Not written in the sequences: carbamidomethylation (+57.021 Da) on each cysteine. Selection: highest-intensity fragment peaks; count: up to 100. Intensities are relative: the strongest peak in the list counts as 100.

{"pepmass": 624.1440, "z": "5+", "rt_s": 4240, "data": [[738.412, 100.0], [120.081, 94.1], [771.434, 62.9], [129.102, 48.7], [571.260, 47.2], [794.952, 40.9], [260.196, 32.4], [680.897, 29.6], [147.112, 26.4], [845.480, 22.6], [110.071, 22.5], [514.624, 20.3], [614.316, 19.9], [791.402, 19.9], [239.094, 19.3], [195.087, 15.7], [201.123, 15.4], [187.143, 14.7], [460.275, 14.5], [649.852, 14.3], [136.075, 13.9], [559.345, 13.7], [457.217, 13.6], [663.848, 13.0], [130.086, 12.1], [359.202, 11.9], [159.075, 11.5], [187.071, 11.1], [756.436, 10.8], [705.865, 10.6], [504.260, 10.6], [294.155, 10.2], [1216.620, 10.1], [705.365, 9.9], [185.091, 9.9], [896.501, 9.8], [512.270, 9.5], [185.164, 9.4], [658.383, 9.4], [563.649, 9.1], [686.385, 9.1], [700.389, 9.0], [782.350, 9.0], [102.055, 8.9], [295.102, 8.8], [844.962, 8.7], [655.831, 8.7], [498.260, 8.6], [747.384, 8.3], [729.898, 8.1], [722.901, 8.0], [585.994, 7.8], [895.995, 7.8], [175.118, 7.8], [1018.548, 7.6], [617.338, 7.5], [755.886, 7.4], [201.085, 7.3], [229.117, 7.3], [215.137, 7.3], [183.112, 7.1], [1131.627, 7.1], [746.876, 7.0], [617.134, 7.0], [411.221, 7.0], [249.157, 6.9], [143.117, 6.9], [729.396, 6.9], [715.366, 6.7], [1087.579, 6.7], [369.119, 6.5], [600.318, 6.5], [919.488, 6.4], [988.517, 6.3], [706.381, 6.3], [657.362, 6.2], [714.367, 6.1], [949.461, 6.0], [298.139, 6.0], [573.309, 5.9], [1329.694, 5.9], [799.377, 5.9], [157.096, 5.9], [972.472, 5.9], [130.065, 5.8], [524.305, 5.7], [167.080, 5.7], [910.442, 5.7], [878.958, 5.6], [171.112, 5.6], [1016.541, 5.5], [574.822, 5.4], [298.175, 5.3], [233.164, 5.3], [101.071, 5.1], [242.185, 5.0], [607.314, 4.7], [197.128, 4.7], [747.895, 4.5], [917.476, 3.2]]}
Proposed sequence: HGVYNPNKIFGVTTLDIVRANTFVAELK (secure)
Mass error: +0.6 ppm; Explained intensity: 60%; Cleavages seen: 18 of 27; Taxon: Homo sapiens; Measured neutral mass: 3115.684 Da; Order not fixed by the main ion series: H1-G2, P6-N7, F10-G11, I17-V18, R19-F23, A25-E26
Marked peaks:
m/z 147.11: y1
m/z 260.20: y2
m/z 460.28: y4
m/z 559.35: y5
m/z 574.82: y10(2+)
m/z 680.90: y12(2+)
m/z 738.41: y13(2+)
m/z 794.95: y14(2+)
m/z 845.48: y15(2+)
m/z 896.00: y16(2+)
m/z 195.09: b2
m/z 294.16: b3
m/z 457.22: b4
m/z 571.26: b5
m/z 782.35: b7
m/z 910.44: b8
m/z 512.27: b9(2+)
m/z 614.32: b11(2+)
m/z 663.85: b12(2+)
m/z 714.37: b13(2+)
m/z 878.96: b16(2+)
m/z 129.10: y1-H2O
m/z 130.09: y1-NH3
m/z 242.19: y2-H2O
m/z 729.90: y13-NH3(2+)
m/z 705.37: b13-H2O(2+)
m/z 705.87: b13-NH3(2+)
m/z 755.89: b14-H2O(2+)
m/z 143.12: int(VA-CO)
m/z 157.10: int(GV)
m/z 171.11: int(VA)
m/z 183.11: int(VT-H2O)
m/z 187.14: int(TL-CO)
m/z 197.13: int(TL-H2O)
m/z 201.09: int(AE)
m/z 201.12: int(VT)
m/z 215.14: int(TL)
m/z 229.12: int(LD)
m/z 102.06: immonium E
m/z 110.07: immonium H
m/z 120.08: immonium F
m/z 136.08: immonium Y
m/z 896.50: y16(2+)+i

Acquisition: The sample is from Homo sapiens. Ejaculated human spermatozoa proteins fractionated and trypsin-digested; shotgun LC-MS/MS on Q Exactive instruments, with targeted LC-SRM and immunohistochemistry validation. Sample conditions: material: ejaculated spermatozoa. Protein cleavage by trypsin. Acquired with HCD fragmentation.